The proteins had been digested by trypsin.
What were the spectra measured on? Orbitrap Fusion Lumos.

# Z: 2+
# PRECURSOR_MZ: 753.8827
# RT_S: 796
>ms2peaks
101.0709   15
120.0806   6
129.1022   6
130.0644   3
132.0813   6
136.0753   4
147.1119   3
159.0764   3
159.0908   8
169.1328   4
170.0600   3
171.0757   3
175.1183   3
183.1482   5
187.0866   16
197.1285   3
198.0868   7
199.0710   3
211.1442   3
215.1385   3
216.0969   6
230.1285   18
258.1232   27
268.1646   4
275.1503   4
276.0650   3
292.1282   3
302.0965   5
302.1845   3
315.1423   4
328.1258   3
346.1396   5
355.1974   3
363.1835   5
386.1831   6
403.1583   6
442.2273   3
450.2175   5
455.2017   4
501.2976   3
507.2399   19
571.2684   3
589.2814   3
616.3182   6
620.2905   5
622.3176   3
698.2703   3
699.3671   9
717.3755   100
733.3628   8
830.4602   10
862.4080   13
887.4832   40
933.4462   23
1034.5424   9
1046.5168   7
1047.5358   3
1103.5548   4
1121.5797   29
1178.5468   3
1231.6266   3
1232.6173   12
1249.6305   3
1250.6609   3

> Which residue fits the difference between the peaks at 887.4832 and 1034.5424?
Observed 147.0592, residue mass 147.0684, matched to phenylalanine (F).

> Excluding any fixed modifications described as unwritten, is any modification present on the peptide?
The answer is no.

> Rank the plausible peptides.
AWQSFGLPLGSSEK [very strong]

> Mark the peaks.
m/z 101.0709: immonium Q
m/z 120.0806: immonium F
m/z 129.1022: y1-H2O
m/z 147.1119: y1
m/z 159.0908: immonium W
m/z 183.1482: internal LP-CO
m/z 198.0868: internal QS-H2O
m/z 211.1442: internal LP
m/z 216.0969: internal QS
m/z 230.1285: a2
m/z 258.1232: b2
m/z 268.1646: internal GLP
m/z 292.1282: internal SFG
m/z 315.1423: internal WQ
m/z 355.1974: internal PLGS
m/z 363.1835: y3
m/z 386.1831: b3
m/z 442.2273: internal PLGSS
m/z 450.2175: y4
m/z 455.2017: b4-H2O
m/z 507.2399: y5
m/z 571.2684: internal PLGSSE
m/z 616.3182: y12-H2O++
m/z 620.2905: b5
m/z 699.3671: y7-H2O
m/z 717.3755: y7
m/z 830.4602: y8
m/z 887.4832: y9
m/z 1034.5424: y10
m/z 1103.5548: y11-H2O
m/z 1121.5797: y11
m/z 1231.6266: b12
m/z 1232.6173: y12-NH3
m/z 1249.6305: y12

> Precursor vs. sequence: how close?
Expected m/z 753.8830; deviation -0.4 ppm.